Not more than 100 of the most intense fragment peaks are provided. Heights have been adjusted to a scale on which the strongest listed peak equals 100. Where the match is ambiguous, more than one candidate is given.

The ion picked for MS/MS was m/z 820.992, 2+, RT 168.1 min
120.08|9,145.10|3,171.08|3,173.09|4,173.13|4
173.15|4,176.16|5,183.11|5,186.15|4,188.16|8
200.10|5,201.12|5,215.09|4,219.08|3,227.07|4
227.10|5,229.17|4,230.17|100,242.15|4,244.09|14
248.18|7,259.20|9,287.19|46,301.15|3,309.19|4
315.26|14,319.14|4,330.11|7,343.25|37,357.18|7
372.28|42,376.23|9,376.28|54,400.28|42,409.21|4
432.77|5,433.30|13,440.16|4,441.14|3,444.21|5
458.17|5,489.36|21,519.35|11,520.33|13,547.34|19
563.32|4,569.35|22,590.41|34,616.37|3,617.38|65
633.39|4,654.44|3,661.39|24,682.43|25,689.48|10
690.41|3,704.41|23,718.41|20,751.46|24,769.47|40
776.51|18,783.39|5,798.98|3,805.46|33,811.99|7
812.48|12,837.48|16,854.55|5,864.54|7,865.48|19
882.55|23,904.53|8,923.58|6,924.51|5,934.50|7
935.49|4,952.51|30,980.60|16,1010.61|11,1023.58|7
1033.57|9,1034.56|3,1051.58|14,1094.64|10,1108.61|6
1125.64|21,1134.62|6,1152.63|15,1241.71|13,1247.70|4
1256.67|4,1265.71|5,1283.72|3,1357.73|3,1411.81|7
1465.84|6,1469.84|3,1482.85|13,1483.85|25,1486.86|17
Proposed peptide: [TMT6plex]-GIFNGFSVTLK[TMT6plex]
Est. probability: 0.99
Modifications: a TMT 6/10/11-plex tag on the N-terminus and a TMT 6/10/11-plex tag on K11
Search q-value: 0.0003
Source protein: Solute carrier family 25 member 3 (SLC25A3, Q00325)
Protein's organism: Homo sapiens
Fragment annotation:
m/z 120.08: imm. F
m/z 173.13: internal-VT-CO
m/z 183.11: internal-VT-H2O
m/z 201.12: internal-VT
m/z 230.17: cleaved tag
m/z 259.20: a1
m/z 287.19: b1
m/z 319.14: internal-FNG
m/z 372.28: a2
m/z 376.28: y1
m/z 400.28: b2
m/z 489.36: y2
m/z 519.35: a3
m/z 547.34: b3
m/z 590.41: y3
m/z 633.39: a4
m/z 661.39: b4
m/z 689.48: y4
m/z 690.41: a5
m/z 718.41: b5
m/z 776.51: y5
m/z 811.99: prec-H2O(2+)
m/z 812.48: prec-NH3(2+)
m/z 837.48: a6
m/z 865.48: b6
m/z 923.58: y6
m/z 924.51: a7
m/z 934.50: b7-H2O
m/z 935.49: b7-NH3
m/z 952.51: b7
m/z 980.60: y7
m/z 1023.58: a8
m/z 1033.57: b8-H2O
m/z 1034.56: b8-NH3
m/z 1051.58: b8
m/z 1094.64: y8
m/z 1134.62: b9-H2O
m/z 1152.63: b9
m/z 1241.71: y9
m/z 1247.70: b10-H2O
m/z 1265.71: b10
Probable second peptide in the scan: [TMT6plex]-IPEISIQDMTAQVTSPSGK[TMT6plex], 3+, precursor 820.79. Ions: y2 433.30, y3 520.33, b3 569.35, y4 617.38, b4 682.43, y5 704.41, b5 769.47, y6 805.46, b6 882.55, y7 904.53, b7 1010.61, b8 1125.64, b9 1256.67, b10 1357.73

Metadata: Derived from Homo sapiens. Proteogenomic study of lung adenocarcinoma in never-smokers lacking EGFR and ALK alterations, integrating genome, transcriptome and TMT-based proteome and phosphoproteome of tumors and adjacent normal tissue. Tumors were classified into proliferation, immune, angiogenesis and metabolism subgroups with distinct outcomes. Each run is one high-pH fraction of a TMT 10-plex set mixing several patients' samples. Proteolytic enzyme: trypsin. Mass spectrometer Q Exactive, fragmentation HCD.